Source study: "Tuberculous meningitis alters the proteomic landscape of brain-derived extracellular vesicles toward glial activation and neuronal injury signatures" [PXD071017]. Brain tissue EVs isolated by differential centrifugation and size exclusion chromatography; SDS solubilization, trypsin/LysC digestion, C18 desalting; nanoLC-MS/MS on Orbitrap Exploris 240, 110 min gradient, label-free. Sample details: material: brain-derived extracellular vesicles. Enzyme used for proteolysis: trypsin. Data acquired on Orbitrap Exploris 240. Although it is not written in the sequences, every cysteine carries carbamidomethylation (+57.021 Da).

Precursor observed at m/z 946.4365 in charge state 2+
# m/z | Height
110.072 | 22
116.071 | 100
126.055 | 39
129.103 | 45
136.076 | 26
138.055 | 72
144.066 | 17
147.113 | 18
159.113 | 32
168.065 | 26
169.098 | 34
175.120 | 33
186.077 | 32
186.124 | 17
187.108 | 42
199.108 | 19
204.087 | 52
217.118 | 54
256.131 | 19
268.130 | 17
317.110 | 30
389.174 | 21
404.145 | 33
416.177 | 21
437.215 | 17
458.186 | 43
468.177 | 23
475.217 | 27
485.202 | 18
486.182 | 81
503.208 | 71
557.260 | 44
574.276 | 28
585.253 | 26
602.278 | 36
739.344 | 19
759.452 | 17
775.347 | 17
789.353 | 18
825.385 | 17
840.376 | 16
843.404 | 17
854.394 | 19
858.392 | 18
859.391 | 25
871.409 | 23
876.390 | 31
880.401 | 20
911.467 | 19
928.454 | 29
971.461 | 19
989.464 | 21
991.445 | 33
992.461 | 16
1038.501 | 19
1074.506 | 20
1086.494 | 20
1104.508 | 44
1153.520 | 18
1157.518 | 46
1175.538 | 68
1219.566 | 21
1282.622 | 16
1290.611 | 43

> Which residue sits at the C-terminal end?
Proline, P.

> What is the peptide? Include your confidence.
#1 VSSDNVADLHDKYSGSTP (99%)

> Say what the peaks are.
116.07: y1+
217.12: y2+
854.39: y8+
991.45: y9+
1219.57: y11+
1290.61: y12+
187.11: b2+
389.17: b4+
503.21: b5+
602.28: b6+
1038.50: b10+
1153.52: b11+
199.11: y2-H2O+
169.10: b2-H2O+
256.13: b3-H2O+
485.20: b5-H2O+
486.18: b5-NH3+
585.25: b6-NH3+
880.40: b17-NH3++
159.11: a2+
475.22: a5+
317.11: SDN internal
404.15: SSDN internal
416.18: SDNV internal
437.22: ADLH internal
110.07: immonium H
136.08: immonium Y

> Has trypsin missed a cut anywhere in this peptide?
Missed cleavage count: 1; located after K12.

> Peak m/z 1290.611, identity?
m/z 1290.611 is y12+: the last 12 residues (ADLHDKYSGSTP), charge 1+.

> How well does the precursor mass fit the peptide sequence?
Theoretical m/z = 946.4371, thus error = -0.6 ppm.